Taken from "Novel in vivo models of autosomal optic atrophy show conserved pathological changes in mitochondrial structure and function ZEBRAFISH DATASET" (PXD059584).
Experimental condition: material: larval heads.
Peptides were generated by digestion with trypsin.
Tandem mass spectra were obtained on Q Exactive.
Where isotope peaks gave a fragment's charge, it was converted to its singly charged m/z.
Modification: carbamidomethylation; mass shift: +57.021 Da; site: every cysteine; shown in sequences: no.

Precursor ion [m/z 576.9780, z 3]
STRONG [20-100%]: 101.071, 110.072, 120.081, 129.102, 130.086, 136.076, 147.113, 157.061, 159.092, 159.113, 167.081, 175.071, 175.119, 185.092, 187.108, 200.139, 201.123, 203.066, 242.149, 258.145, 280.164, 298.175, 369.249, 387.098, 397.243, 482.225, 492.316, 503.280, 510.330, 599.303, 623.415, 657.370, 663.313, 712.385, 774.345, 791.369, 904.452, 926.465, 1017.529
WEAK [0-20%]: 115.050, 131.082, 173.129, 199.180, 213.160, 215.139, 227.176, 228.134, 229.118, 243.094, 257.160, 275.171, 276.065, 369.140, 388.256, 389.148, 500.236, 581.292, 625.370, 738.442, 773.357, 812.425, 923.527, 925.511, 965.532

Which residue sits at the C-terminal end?
Lysine, K.

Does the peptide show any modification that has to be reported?
Nope.

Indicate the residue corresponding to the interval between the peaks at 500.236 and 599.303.
The separation is 99.067, consistent with valine (V) at residue mass 99.068.

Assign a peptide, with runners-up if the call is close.
1) SDPSIVLLLQCDLQK (near certain)

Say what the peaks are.
101.071: immonium Q, 129.102: y1-H2O, 130.086: y1-NH3, 147.113: y1, 175.071: a2, 203.066: b2, 257.160: y2-H2O, 258.145: y2-NH3, 275.171: y2, 280.164: internal PSI-H2O, 298.175: internal PSI, 369.140: b4-H2O, 388.256: y3, 389.148: internal CDL, 397.243: internal PSIV, 482.225: b5-H2O, 500.236: b5, 503.280: y4, 510.330: internal PSIVL, 581.292: b6-H2O, 599.303: b6, 623.415: internal PSIVLL, 663.313: y5, 712.385: b7, 773.357: y6-H2O, 774.345: y6-NH3, 791.369: y6, 904.452: y7, 1017.529: y8

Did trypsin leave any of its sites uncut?
Missed sites: 0.

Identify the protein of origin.
Visinin-like protein 1 (vsnl1a, F6NI63), residues 177 to 191.